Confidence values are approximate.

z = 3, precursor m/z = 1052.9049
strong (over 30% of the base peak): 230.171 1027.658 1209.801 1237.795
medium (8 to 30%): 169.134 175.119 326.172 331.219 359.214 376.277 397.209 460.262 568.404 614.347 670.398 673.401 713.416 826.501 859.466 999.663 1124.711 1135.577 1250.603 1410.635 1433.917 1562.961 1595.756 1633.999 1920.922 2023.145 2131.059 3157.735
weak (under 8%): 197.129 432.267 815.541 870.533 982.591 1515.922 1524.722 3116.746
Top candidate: [TMT6plex]-ETPLK[TMT6plex]PIPVEALC[Carbamidomethyl]DFEGEQGLISR
Confidence: 0.99
Competing matches: -
PTMs: a TMT 6/10/11-plex tag on the N-terminus, a TMT 6/10/11-plex tag on K5 and carbamidomethylation on C13; Calculated mass: 3155.6942 Da; Mass error: -0.4 ppm; Protein: Periplakin (PPL, O60437); Stretches of unproven order: P3-L4, P8-V9, F15-E16, G17-E18, Q19-S23
Peaks accounted for: 169.134 is internal PV-CO; 175.119 is y1; 197.129 is internal PV; 230.171 is whole tag; 326.172 is internal PVE; 331.219 is a1; 359.214 is b1; 397.209 is internal PVEA; 432.267 is a2; 460.262 is b2; 568.404 is internal PLK[TMT6plex]; 670.398 is b4; 673.401 is y6; 859.466 is y8; 999.663 is a5; 1027.658 is b5; 1124.711 is b6; 1135.577 is y10; 1209.801 is a7; 1237.795 is b7; 1250.603 is y11; 1410.635 is y12; 1433.917 is b9; 1562.961 is b10; 1633.999 is b11

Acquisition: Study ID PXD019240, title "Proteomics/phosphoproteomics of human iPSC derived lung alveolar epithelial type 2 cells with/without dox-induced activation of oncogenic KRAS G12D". The analysed material came from Homo sapiens. Recorded for this sample: strain: iPSC line with NKX2-1 GFP and SFTPC tdTomato reporters; material: iPSC-derived alveolar epithelial type 2 cells; genotype: doxycycline-inducible KRAS G12D in AAVS1; extract: whole proteome; tmt mix: doxycycline vs vehicle. The proteins underwent trypsin digestion. The mass spectrometer used for acquisition was Q Exactive HF-X. Charge deconvolution was applied to those fragments whose charge was readable.